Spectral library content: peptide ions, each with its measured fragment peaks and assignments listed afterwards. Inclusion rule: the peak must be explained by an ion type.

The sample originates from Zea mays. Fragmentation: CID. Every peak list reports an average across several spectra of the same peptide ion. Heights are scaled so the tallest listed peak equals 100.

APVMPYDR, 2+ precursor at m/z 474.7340
197.1247 | 2.5% [int(PV)] / 268.1609 | 6.8% [b3] / 290.1398 | 1.5% [y2] / 371.2044 | 2.0% [a4] / 376.1428 | 3.0% [int(PYD)] /
399.1985 | 3.7% [b4] / 436.1757 | 2.8% [y3-NH3] / 439.2076 | 8.7% [y7++] / 453.2018 | 5.1% [y3] / 507.1838 | 1.5% [int(MPYD)] /
532.2420 | 2.1% [y4-H2O] / 533.2273 | 14.1% [y4-NH3] / 550.2532 | 100.0% [y4] / 663.2840 | 2.4% [y5-H2O] / 664.2675 | 6.0% [y5-NH3] /
681.2920 | 83.5% [y5] / 780.3592 | 66.3% [y6] / 877.4105 | 12.8% [y7]
P(correct): 99%